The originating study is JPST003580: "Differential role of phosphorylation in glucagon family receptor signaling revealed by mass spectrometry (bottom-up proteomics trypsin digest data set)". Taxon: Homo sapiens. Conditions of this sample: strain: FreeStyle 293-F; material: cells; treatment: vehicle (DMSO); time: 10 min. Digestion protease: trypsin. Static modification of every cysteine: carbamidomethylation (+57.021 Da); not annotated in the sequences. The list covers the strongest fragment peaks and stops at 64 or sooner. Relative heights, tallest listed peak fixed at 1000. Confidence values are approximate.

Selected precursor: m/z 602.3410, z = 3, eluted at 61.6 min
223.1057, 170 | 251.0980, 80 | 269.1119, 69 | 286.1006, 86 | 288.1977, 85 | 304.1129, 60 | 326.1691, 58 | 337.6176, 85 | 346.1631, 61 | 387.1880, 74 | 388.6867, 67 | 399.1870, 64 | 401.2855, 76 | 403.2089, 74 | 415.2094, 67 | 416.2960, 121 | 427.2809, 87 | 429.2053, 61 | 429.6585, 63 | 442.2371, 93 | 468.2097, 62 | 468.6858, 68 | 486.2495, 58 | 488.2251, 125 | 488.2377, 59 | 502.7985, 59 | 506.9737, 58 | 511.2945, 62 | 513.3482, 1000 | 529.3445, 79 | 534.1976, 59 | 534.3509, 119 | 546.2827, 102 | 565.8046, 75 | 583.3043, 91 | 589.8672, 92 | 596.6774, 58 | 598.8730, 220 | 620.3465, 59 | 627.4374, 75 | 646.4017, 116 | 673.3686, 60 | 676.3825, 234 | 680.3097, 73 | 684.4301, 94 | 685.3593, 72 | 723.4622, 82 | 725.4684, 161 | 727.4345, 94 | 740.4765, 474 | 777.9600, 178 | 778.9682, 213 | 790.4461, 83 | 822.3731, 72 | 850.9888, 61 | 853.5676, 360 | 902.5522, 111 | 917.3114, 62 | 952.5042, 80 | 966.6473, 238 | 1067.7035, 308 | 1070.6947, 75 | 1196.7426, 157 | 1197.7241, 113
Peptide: SYTSGLETLLNIPIKR 0.99
Intensity explained: 53% | Source protein: Desmoplakin (DSP, P15924) | Residues: 967-982 | Protein's organism: Homo sapiens | Precursor neutral mass: 1804.001 Da | Cleavage: one end was not made by the enzyme | Stretches of unproven order: S1-Y2, S4-L6, N11-I12, I14-R16
Annotated peaks:
223.1057, 170 [a2] | 251.0980, 80 [b2] | 269.1119, 69 [n/a] | 286.1006, 86 [n/a] | 288.1977, 85 [n/a] | 304.1129, 60 [n/a] | 326.1691, 58 [n/a] | 337.6176, 85 [n/a] | 346.1631, 61 [n/a] | 387.1880, 74 [int SGLE] | 388.6867, 67 [n/a] | 399.1870, 64 [n/a] | 401.2855, 76 [n/a] | 403.2089, 74 [n/a] | 415.2094, 67 [n/a] | 416.2960, 121 [y3] | 427.2809, 87 [y7²⁺] | 429.2053, 61 [n/a] | 429.6585, 63 [n/a] | 442.2371, 93 [n/a] | 468.2097, 62 [n/a] | 468.6858, 68 [n/a] | 486.2495, 58 [n/a] | 488.2251, 125 [n/a] | 488.2377, 59 [n/a] | 502.7985, 59 [n/a] | 506.9737, 58 [n/a] | 511.2945, 62 [n/a] | 513.3482, 1000 [y4] | 529.3445, 79 [n/a] | 534.1976, 59 [n/a] | 534.3509, 119 [y9²⁺] | 546.2827, 102 [n/a] | 565.8046, 75 [n/a] | 583.3043, 91 [n/a] | 589.8672, 92 [y10-H2O²⁺] | 596.6774, 58 [precursor-NH3³⁺] | 598.8730, 220 [y10²⁺] | 620.3465, 59 [n/a] | 627.4374, 75 [n/a] | 646.4017, 116 [y11-H2O²⁺] | 673.3686, 60 [n/a] | 676.3825, 234 [n/a] | 680.3097, 73 [n/a] | 684.4301, 94 [n/a] | 685.3593, 72 [n/a] | 723.4622, 82 [y6-NH3] | 725.4684, 161 [n/a] | 727.4345, 94 [y13²⁺] | 740.4765, 474 [y6] | 777.9600, 178 [y14²⁺] | 778.9682, 213 [n/a] | 790.4461, 83 [n/a] | 822.3731, 72 [n/a] | 850.9888, 61 [y15-NH3²⁺] | 853.5676, 360 [y7] | 902.5522, 111 [n/a] | 917.3114, 62 [n/a] | 952.5042, 80 [n/a] | 966.6473, 238 [y8] | 1067.7035, 308 [y9] | 1070.6947, 75 [n/a] | 1196.7426, 157 [y10] | 1197.7241, 113 [n/a]